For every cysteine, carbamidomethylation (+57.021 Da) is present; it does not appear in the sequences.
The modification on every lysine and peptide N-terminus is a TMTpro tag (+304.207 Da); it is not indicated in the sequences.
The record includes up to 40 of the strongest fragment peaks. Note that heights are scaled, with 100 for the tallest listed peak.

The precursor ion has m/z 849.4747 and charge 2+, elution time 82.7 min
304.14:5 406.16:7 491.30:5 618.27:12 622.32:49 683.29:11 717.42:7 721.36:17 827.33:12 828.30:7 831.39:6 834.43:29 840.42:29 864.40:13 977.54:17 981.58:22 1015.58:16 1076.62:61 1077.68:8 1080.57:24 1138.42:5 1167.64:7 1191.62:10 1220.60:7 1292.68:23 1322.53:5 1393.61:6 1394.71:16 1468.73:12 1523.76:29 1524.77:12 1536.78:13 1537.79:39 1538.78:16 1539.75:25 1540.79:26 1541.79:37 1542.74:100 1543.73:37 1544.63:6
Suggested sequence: TTDVLFVSAGLDR
Estimated confidence: 0.99
Mods: only the fixed ones; Molecular formula: C69[13C]7H125N17[15N]2O24; Monoisotopic mass: 1696.9320 Da; Explained intensity: 49%; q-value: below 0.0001; Observed mass: 1696.935 Da
Ion assignments: 618.27 -> y6; 717.42 -> y7; 864.40 -> y8; 977.54 -> y9; 1076.62 -> y10; 1191.62 -> y11; 1292.68 -> y12; 406.16 -> b1; 622.32 -> b3; 721.36 -> b4; 834.43 -> b5; 981.58 -> b6; 1080.57 -> b7; 1167.64 -> b8; 1523.76 -> b12; 1220.60 -> b9-18; 840.42 -> parent-18^2; 1077.68 -> y10 iso1; 1524.77 -> b12 iso1

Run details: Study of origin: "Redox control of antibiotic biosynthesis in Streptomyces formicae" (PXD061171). The sample was sourced from Streptomyces formicae. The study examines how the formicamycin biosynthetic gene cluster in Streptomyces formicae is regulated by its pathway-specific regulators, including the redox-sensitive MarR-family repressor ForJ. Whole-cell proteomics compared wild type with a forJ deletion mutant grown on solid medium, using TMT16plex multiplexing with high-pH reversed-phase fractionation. The enzyme used for digestion was trypsin. MS/MS on Orbitrap Eclipse, fragmentation by CID. Fragment masses are of low resolution, good to about 0.5 m/z.